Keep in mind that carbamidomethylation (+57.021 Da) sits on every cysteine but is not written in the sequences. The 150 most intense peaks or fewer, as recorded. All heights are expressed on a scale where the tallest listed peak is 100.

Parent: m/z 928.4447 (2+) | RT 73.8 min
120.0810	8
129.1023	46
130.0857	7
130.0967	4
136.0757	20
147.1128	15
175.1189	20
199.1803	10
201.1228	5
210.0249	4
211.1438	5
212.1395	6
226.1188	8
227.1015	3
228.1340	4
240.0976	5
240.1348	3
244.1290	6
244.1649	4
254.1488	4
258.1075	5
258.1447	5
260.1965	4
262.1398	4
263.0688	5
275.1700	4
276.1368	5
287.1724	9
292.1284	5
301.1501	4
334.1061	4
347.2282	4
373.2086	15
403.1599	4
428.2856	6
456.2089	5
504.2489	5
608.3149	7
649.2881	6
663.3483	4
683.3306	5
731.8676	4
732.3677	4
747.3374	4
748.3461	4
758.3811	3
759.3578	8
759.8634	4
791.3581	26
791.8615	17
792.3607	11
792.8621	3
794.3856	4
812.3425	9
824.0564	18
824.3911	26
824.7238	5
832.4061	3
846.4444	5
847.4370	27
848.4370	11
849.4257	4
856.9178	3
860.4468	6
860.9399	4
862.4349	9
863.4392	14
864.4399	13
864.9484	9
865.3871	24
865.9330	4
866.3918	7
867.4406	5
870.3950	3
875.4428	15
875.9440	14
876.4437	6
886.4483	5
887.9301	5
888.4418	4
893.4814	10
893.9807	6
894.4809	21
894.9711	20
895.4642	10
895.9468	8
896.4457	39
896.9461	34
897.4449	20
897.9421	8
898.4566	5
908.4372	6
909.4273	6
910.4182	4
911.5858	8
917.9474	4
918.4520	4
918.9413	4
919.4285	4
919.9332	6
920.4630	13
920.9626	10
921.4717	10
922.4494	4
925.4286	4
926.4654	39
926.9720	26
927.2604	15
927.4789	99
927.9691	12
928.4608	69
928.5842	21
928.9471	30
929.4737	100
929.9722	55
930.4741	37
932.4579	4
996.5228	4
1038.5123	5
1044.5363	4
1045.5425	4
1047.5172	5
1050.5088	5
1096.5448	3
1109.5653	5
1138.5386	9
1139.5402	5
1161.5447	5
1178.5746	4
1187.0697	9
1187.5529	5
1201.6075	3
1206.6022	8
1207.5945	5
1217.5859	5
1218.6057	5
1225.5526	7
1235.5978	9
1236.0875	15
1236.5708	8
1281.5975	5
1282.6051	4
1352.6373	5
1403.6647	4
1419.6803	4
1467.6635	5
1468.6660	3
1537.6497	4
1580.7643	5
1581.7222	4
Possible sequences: {"KM[+15.9949]IDAGDALIYM[+15.9949]EPEK": "99%"}
Modified residues: oxidation on M2 and oxidation on M12 | Chemical formula: C80H130N18O28S2 | Error: +0.3 ppm | Explained intensity: 20% | Bond coverage: 11 of 15 | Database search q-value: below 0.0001 | Protein: Leucine--tRNA ligase, cytoplasmic (LARS1, Q9P2J5) | Location: 497-512 | Protein's organism: Homo sapiens | Measured neutral mass: 1854.875 Da | Order taken from the database: K1-M2, G6-D7, M12-E13, P14-E15
Ion assignments: 147.1128 y1 +K | 373.2086 y3 +PE | 649.2881 y5 +M[+15.9949]E | 812.3425 y6 +Y | 925.4286 y7 +I | 1038.5123 y8 +L | 1109.5653 y9 +A | 1281.5975 y11 +GD | 1352.6373 y12 +A | 1467.6635 y13 +D | 1580.7643 y14 +I | 276.1368 b2 +KM[+15.9949] | 504.2489 b4 +ID | 747.3374 b7 +AGD | 1044.5363 b10 +ALI | 129.1023 y1-H2O | 130.0857 y1-NH3 | 258.1447 y2-H2O | 748.3461 y6-CH4SO | 1403.6647 y13-CH4SO | 212.1395 b2-CH4SO | 683.3306 b7-CH4SO | 1419.6803 b13-CH4SO | 896.4457 prec-CH4SO(2+) | 919.4285 prec-H2O(2+) | 919.9332 prec-NH3(2+) | 136.0757 Y immonium | 896.9461 prec-CH4SO(2+)+i | 897.4449 prec-CH4SO(2+)+2i | 897.9421 prec-CH4SO(2+)+3i | 1045.5425 b10+i | 1282.6051 y11+i | 1468.6660 y13+i

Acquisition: In terms of species, the sample is from Homo sapiens. Sample details: strain: SUM159; material: cancer cells; resistance: MZ1-resistant; extract: total proteome. Protein cleavage by trypsin. Frag. method: HCD.